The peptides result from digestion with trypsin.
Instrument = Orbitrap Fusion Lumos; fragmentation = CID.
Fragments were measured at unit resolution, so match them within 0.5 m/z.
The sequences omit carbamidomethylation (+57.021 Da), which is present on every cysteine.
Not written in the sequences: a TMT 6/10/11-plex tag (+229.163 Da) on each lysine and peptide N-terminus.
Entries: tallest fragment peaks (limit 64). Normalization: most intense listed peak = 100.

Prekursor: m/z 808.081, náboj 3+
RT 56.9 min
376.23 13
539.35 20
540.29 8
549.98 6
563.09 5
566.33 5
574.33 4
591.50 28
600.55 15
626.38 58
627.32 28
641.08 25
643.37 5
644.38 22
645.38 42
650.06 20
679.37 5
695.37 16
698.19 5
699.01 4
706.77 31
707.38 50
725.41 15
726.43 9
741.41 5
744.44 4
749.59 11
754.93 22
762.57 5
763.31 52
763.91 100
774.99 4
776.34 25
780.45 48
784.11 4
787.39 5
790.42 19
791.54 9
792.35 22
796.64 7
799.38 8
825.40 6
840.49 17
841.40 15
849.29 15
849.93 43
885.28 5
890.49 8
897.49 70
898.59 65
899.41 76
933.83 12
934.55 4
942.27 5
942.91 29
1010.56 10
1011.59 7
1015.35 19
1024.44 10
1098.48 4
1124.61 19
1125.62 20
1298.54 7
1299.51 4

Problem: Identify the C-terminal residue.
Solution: Lysine (K).

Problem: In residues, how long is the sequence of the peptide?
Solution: 20 amino acid residues.

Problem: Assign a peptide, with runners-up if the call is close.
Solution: HAGSGADTGDTVNIGDVSYK, very strong, 99%

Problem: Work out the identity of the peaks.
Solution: y1+ = 376.23, y2+ = 539.35, y2+ iso1 = 540.29, b10++ = 549.98, y8++ = 563.09, b11-H2O++ = 591.50, b11++ = 600.55, y3+ = 626.38, y3+ iso1 = 627.32, b12-H2O++ = 641.08, b12++ = 650.06, b13++ = 706.77, y4+ = 725.41, b14++ = 763.31, y13-H2O++ = 790.42, b15++ = 792.35, y13++ = 799.38, b7+ = 825.40, y5+ = 840.49, b16++ = 849.29, y6+ = 897.49, b17++ = 899.41, b18++ = 942.91, y7+ = 1010.56, y7+ iso1 = 1011.59, b19++ = 1024.44, b10+ = 1098.48, y8+ = 1124.61, b12+ = 1298.54, b12+ iso1 = 1299.51

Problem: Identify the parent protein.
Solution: von Willebrand factor A domain-containing protein 8 (VWA8, A3KMH1), residues 47 to 66.

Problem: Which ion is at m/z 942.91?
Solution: m/z 942.91 is assigned as b18++, that is, the first 18 residues (HAGSGADTGDTVNIGDVS), charge 2+.

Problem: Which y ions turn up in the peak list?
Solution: y1, y2, y3, y4, y5, y6, y7, y8 and y13.

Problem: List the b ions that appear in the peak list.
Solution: b7, b10, b11, b12, b13, b14, b15, b16, b17, b18 and b19.